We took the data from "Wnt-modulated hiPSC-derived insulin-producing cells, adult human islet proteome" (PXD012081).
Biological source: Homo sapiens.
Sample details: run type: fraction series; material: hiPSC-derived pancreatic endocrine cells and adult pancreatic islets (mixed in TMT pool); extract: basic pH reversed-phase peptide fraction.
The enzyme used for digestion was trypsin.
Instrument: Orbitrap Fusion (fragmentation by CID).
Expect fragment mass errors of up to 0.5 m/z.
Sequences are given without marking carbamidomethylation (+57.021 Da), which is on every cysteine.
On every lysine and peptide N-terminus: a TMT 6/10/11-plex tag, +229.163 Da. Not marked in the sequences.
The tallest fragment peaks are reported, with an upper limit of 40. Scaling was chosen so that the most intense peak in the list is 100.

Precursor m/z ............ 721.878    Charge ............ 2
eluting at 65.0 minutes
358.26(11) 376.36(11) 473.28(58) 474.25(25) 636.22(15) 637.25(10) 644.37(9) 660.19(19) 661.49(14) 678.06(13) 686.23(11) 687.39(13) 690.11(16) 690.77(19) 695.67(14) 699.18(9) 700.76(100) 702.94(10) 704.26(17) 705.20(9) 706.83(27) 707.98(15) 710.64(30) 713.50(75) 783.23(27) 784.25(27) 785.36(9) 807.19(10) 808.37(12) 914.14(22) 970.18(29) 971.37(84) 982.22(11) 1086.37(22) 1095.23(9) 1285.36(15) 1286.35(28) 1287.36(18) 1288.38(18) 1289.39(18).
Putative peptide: QDYFPTLSSR
Confidence: 90%
Mods: only the fixed ones | Calculated mass: 1441.7404 Da | Share of listed intensity explained: 17% | Backbone bonds with an ion: 3 of 9 | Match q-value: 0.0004 | Source protein: Plexin-A2 (PLXNA2, O75051) | Protein positions: 192-201 | Precursor neutral mass: 1441.741 Da | Order taken from the database: Q1-D2, P5-R10
Matched peaks: 473.28 (b2), 474.25 (b2 13C), 636.22 (b3), 660.19 (y6), 783.23 (b4), 807.19 (y7)